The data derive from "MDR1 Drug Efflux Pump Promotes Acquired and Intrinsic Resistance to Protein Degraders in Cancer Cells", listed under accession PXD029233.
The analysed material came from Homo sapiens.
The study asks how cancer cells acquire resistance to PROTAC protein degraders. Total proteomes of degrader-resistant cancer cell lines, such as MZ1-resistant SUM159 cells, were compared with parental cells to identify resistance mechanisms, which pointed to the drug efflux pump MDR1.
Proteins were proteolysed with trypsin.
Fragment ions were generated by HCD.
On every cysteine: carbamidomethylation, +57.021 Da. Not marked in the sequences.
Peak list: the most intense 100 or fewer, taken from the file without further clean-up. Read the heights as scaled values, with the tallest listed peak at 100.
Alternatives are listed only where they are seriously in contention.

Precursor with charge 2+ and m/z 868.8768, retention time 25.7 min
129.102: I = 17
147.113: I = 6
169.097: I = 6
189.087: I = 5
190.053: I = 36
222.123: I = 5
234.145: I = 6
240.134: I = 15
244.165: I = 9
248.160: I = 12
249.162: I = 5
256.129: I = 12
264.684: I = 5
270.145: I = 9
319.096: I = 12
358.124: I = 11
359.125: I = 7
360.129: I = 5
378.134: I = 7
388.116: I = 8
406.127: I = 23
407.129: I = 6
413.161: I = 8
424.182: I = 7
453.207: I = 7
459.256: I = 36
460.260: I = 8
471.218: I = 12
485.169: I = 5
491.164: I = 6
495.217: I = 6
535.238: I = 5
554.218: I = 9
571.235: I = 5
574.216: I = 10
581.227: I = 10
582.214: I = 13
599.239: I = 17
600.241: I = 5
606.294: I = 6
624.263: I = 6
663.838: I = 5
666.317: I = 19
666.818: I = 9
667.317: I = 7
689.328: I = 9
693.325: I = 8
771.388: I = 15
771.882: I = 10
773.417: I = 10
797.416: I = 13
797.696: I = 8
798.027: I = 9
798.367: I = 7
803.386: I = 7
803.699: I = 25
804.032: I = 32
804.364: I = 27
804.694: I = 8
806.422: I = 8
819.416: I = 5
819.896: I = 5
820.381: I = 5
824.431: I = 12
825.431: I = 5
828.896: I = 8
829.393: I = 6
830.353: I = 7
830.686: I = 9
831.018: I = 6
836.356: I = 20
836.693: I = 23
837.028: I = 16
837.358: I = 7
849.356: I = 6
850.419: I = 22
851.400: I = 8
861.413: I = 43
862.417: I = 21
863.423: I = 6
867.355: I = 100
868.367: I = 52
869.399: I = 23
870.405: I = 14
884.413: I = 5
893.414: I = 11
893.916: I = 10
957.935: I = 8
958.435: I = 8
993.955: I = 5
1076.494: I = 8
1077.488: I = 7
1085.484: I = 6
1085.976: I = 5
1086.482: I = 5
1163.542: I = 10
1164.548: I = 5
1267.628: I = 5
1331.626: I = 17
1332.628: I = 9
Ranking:
1. [Acetyl]-M[Oxidation]ESPASSQPASM[Oxidation]PQSK, probability 0.99
Mods: acetylation on the N-terminus, oxidation on M1 and oxidation on M12
Elemental formula: C69H113N19O29S2
Calculated monoisotopic mass: 1735.7393 Da
Precursor error: -0.1 ppm
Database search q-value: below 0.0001
From protein: Dual specificity mitogen-activated protein kinase kinase 3 (MAP2K3, P46734)
Observed mass: 1735.739 Da
Interpreted peaks: y1-H2O+ at 129.102, y1+ at 147.113, b1+ at 190.053, y2+ at 234.145, SPA internal at 256.129, b2+ at 319.096, a3+ at 378.134, b3-H2O+ at 388.116, b3+ at 406.127, b3+ 13C at 407.129, y4+ at 459.256, y4+ 13C at 460.260, PASSQ internal at 471.218, b4-H2O+ at 485.169, b5+ at 574.216, y5+ at 606.294, y13++ at 666.317, y13++ 13C at 666.818, y13++ 13C2 at 667.317, y6+ at 693.325, y8-CH4SO+ at 797.416, y8+ at 861.413, y8+ 13C at 862.417, y8+ 13C2 at 863.423, y10+ at 1076.494, y10+ 13C at 1077.488, y11+ at 1163.542, y11+ 13C at 1164.548, y13-CH4SO+ at 1267.628, y13+ at 1331.626, y13+ 13C at 1332.628